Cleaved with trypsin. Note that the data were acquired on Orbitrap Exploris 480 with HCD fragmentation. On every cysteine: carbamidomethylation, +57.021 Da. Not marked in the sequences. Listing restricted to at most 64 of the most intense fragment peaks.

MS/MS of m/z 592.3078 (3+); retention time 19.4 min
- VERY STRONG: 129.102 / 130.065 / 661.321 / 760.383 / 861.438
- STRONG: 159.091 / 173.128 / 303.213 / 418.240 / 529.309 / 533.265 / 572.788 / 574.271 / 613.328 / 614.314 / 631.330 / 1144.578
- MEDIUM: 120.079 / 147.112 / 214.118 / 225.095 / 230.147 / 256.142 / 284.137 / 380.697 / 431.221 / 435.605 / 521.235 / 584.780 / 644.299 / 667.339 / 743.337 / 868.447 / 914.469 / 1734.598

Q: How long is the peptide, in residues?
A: Length: 15 residues.

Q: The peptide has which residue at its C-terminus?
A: Lysine (K)

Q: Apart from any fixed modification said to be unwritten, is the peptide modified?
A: Negative.

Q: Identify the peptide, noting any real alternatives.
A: KTVNSTPWTVQDDRK
Match confidence: 99%
Alternative assignments: none

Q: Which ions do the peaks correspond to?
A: 661.321 = y5, 129.102 = y1-H2O, 861.438 = y7, 760.383 = y6, 631.330 = b6, 533.265 = y4, 159.091 = imm. W, 572.788 = y9++, 1144.578 = y9, 613.328 = b6-H2O, 418.240 = y3, 303.213 = y2, 614.314 = b6-NH3, 256.142 = int. PW-CO, 147.112 = y1, 914.469 = b8, 284.137 = int. PW, 380.697 = y6++, 644.299 = y5-NH3, 230.147 = b2, 214.118 = int. VN, 431.221 = y7++

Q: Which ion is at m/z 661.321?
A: m/z 661.321: y5, the last 5 residues (QDDRK), charge 1+.

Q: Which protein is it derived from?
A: FH2 domain-containing protein (CELE_Y55F3AM.13, Q9N362), residues 151 to 165.

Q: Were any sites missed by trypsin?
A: Number missed: 2, directly after K1 and R14.